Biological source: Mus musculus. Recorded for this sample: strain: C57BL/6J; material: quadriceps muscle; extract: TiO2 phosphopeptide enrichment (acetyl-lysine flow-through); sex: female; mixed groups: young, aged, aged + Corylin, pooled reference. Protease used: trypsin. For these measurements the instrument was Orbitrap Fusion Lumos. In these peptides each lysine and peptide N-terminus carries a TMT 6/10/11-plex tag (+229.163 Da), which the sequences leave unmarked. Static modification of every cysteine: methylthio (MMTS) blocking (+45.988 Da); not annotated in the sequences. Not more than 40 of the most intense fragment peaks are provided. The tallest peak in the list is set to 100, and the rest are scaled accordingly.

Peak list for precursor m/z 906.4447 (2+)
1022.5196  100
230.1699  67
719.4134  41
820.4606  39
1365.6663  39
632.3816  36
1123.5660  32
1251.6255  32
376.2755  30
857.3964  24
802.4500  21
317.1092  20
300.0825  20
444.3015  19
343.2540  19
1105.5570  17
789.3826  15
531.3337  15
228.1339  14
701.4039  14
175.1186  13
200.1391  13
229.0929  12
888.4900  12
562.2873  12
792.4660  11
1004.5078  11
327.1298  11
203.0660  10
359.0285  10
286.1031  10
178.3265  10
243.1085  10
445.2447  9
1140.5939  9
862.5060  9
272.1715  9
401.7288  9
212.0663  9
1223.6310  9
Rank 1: LTSTSTSDTQNINNS
Certainty: very high, 99%
Other candidates: n/a
Modified residues: only the fixed ones | Formula: C69[13C]4H123N20[15N]O32 | Precursor mass error: +0.1 ppm | Intensity explained: 73% | Bonds covered: 10 of 14 | Source protein: Fibroblast growth factor receptor substrate 2 (Frs2, Q8C180) | Measured neutral mass: 1810.875 Da
Interpreted peaks:
ion	m/z
b1	343.2540
b2	444.3015
b3	531.3337
b4	632.3816
b5	719.4134
b6	820.4606
b8	1022.5196
b9	1123.5660
b10	1251.6255
b11	1365.6663
y2-17	203.0660
y3-17	317.1092
b5-18	701.4039
b6-18	802.4500
b8-18	1004.5078
b9-18	1105.5570
a6	792.4660
a10	1223.6310
int. NI-28	200.1391
int. NI	228.1339
int. NN	229.0929
int. QN	243.1085
whole tag	230.1699